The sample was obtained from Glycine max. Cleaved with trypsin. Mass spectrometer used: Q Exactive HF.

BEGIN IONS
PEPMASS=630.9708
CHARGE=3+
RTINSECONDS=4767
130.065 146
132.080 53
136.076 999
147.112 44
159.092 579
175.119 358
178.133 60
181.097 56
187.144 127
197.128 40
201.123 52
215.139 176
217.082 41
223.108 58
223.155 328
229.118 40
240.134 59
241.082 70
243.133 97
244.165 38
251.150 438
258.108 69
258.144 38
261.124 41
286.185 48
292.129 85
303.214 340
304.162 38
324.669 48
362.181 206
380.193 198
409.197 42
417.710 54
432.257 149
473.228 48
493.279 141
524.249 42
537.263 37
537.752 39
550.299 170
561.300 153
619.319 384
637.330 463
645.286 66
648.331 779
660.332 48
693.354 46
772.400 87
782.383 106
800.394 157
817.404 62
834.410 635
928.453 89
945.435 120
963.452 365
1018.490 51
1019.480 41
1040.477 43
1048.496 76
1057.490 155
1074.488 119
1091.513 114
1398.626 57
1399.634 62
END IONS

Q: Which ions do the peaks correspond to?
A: immonium Y = 136.076, y5 = 648.331, y6 = 834.410, immonium W = 159.092, b6 = 637.330, b2 = 251.150, b6-H2O = 619.319, y7 = 963.452, y1 = 175.119, y2 = 303.214, a2 = 223.155, b3-H2O = 362.181, b3 = 380.193, internal LE-CO = 215.139, b5 = 550.299, b7 = 800.394, b9 = 1057.490, y4 = 561.300, y3 = 432.257, b4 = 493.279, y7-H2O = 945.435, y8-NH3 = 1074.488, y8 = 1091.513, b7-H2O = 782.383, internal LE = 243.133, b8 = 928.453, a7 = 772.400, internal YQ = 292.129, internal QE = 258.108, y11 iso1 = 1399.634, internal EK-H2O = 240.134, y11 = 1398.626, y6++ = 417.710, y7-H2O++ = 473.228, y2-NH3 = 286.185, y5++ = 324.669, b9-NH3 = 1040.477, y6-NH3++ = 409.197, internal SE = 217.082, y8-NH3++ = 537.752, internal EK = 258.144

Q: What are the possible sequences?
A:
1) HLEIGSYQEWSEEKR [confident]

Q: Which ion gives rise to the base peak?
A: The signal at m/z 136.076 corresponds to immonium Y, namely the immonium ion of tyrosine.